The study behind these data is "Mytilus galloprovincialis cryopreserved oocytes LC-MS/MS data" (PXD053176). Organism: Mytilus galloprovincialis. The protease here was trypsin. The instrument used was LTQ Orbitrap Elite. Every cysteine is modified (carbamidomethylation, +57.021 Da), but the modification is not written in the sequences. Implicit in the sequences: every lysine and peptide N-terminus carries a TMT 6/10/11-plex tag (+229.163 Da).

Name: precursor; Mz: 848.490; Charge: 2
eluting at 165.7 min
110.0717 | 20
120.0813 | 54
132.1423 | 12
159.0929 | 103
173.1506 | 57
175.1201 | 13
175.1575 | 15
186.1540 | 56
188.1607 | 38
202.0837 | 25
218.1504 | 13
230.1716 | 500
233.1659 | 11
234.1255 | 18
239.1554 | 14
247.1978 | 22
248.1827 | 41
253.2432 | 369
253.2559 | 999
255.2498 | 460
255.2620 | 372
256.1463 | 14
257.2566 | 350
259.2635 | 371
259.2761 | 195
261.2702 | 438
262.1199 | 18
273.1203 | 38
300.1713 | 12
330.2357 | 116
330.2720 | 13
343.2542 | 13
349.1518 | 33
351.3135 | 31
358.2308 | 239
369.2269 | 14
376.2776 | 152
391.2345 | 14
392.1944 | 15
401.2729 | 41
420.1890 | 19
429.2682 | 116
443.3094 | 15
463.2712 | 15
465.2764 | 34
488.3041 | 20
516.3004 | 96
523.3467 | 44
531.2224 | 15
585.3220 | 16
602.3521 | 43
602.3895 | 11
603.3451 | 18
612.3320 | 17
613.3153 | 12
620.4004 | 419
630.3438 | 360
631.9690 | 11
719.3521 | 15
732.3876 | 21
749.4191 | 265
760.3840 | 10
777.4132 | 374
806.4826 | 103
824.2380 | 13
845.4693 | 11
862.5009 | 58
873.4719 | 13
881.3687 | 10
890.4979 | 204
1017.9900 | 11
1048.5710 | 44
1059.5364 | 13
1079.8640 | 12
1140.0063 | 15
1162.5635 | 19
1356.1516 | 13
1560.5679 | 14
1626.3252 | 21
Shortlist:
1. QASNFLWPFK [secure]
PTMs: only the fixed ones | Elemental formula: C77[13C]8H124N16[15N]2O18 | Cleavages seen: 9 of 9 | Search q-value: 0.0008 | Protein: Large ribosomal subunit protein uL30 (MGAL_10B033177, A0A8B6E6I0) | Order taken from the database: none
Fragment assignments: y1 = 376.2776, y2 = 523.3467, y3 = 620.4004, y4 = 806.4826, b1 = 358.2308, b2 = 429.2682, b3 = 516.3004, b4 = 630.3438, b5 = 777.4132, b6 = 890.4979, y3-H2O = 602.3895, b4-H2O = 612.3320, b4-NH3 = 613.3153, b5-NH3 = 760.3840, b6-NH3 = 873.4719, a1 = 330.2357, a2 = 401.2729, a3 = 488.3041, a4 = 602.3521, a5 = 749.4191, a6 = 862.5009, int(ASN) = 273.1203, int(SNF) = 349.1518, int(ASNF) = 420.1890, imm. F = 120.0813, imm. W = 159.0929, intact tag = 230.1716